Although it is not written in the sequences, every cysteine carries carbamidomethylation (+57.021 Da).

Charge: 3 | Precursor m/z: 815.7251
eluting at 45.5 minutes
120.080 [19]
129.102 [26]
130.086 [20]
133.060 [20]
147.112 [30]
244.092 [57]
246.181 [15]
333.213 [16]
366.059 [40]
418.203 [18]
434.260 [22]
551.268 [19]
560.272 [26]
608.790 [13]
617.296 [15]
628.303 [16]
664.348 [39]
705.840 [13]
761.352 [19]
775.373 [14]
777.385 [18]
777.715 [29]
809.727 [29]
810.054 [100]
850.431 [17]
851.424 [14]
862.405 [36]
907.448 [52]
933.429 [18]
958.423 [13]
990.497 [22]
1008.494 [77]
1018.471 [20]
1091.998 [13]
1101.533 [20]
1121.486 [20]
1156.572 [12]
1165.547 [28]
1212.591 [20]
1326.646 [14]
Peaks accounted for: 147.112 [y1+ +K], 246.181 [y2+ +V], 333.213 [y3+ +S], 434.260 [y4+ +T], 664.348 [y6+ +TE], 850.431 [y7+ +W], 907.448 [y8+ +G], 1008.494 [y9+ +T], 1212.591 [y11+ +GF], 1326.646 [y12+ +N], 1101.533 [y19++], 777.385 [y20+++ +Q], 244.092 [b2+ +DQ], 628.303 [b5+ +IDR], 775.373 [b6+ +F], 862.405 [b7+ +S], 990.497 [b8+ +K], 560.272 [b9++ +E], 617.296 [b10++ +N], 129.102 [y1-H2O+], 130.086 [y1-NH3+], 1156.572 [y20-H2O++], 551.268 [b9-H2O++], 608.790 [b10-NH3++], 761.352 [b13-NH3++], 933.429 [b16-NH3++], 1091.998 [b19-NH3++], 809.727 [p-H2O+++], 810.054 [p-NH3+++], 120.080 [immonium F], 777.715 [y20+++ M+1]
Hits: {"DQIDRFSKENGFTGWTETSVK": "99%"}
Modified residues: none
Calculated monoisotopic mass: 2444.1608 Da
Precursor error: -3.0 ppm
Explained intensity: 82%
Bond coverage: 16 of 20
Protein match: Ras-related protein Rab-7L1 (RAB29, O14966)
Taxon: Homo sapiens
Neutral mass: 2444.153 Da
Order taken from the database: I3-R5, G11-F12, T16-E17

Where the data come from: Organism: Homo sapiens. The peptides result from digestion with trypsin. Fragmentation was done with HCD.